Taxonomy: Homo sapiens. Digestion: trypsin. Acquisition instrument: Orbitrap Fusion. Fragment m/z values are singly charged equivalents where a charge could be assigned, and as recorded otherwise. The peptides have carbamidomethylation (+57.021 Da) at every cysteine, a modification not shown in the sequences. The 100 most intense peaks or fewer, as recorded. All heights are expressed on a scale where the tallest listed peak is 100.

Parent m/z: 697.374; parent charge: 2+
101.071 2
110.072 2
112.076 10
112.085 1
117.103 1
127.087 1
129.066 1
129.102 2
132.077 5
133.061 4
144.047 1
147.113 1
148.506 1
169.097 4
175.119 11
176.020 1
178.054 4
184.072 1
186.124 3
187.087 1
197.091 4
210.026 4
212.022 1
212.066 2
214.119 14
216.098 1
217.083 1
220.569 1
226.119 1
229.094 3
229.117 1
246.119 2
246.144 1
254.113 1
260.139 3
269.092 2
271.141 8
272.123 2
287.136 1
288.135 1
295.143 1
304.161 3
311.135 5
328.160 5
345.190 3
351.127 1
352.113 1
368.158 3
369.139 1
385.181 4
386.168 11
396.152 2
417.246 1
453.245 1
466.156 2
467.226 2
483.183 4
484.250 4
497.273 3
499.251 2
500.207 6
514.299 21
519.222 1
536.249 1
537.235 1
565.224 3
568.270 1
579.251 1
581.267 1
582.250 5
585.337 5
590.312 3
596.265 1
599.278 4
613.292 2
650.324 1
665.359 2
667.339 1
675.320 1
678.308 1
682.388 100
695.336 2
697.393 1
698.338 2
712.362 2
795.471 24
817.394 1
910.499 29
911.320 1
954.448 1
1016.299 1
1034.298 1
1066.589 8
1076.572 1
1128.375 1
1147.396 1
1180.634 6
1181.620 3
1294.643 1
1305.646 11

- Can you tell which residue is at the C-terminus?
  R, arginine.

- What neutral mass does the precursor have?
  That works out to 1392.733 Da: (m/z − 1.00728) × 2.

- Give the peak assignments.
  y1 = 175.119, y2 = 304.161, y3 = 417.246, y4 = 514.299, y5 = 585.337, y6 = 682.388, y7 = 795.471, y8 = 910.499, y9 = 1066.589, y10 = 1180.634, b2 = 214.119, b3 = 328.160, b4 = 484.250, b5 = 599.278, b6 = 712.362, y2-NH3 = 287.136, y4-NH3 = 497.273, y6-NH3 = 665.359, b2-NH3 = 197.091, b3-NH3 = 311.135, b4-NH3 = 467.226, b5-H2O = 581.267, b5-NH3 = 582.250, b6-NH3 = 695.336, a2 = 186.124, internal PA = 169.097, internal NN = 229.094, internal DL = 229.117, internal NK[Formyl] = 271.141, internal K[Formyl]D = 272.123, internal NNK[Formyl] = 385.181, internal NK[Formyl]D = 386.168, internal NK[Formyl]DL = 499.251, internal NNK[Formyl]D = 500.207, immonium R-NH3 = 112.085

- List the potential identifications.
  * VNNK[Formyl]DLPAPIER, fairly high

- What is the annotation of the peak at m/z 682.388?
  Identity of m/z 682.388: y6 - the last 6 residues (PAPIER), charge 1+.